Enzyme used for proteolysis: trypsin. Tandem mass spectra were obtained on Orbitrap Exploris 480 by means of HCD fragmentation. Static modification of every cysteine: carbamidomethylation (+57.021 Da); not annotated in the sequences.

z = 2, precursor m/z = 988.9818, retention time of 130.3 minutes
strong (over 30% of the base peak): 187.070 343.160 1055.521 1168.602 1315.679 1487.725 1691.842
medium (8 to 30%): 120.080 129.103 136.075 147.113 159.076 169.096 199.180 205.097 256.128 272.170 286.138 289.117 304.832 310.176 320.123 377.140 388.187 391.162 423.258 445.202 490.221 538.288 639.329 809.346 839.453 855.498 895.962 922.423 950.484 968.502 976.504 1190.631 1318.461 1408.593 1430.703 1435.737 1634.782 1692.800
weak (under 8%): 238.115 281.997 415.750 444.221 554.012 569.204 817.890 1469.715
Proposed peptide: DAVGFGDFLSESLTDLYK 99%
Elemental formula: C90H133N19O31
Mass error: +3.8 ppm
Share of listed intensity explained: 74%
Cleavages seen: 15 of 17
Protein: Replication protein (repBp9, Q1M8W3)
Position in protein: 298-315
Measured neutral mass: 1975.949 Da
Order not shown by the fragments: D1-A2, S12-L13
Identified fragments:
ion	m/z
y9	1055.52
y13	1487.73
y10	1168.60
b2	187.07
b4	343.16
y15	1691.84
y11	1315.68
y7	839.45
y8	968.50
b3	286.14
F immonium	120.08
y5	639.33
y14	1634.78
Y immonium	136.08
y12	1430.70
GF internal	205.10
a2	159.08
y2	310.18
FGD internal	320.12
y4	538.29
y3	423.26
y1	147.11
b9	922.42
b5	490.22
y16++	895.96
y8-H2O	950.48
b8	809.35
y1-H2O	129.10
y14++	817.89
y13-H2O	1469.72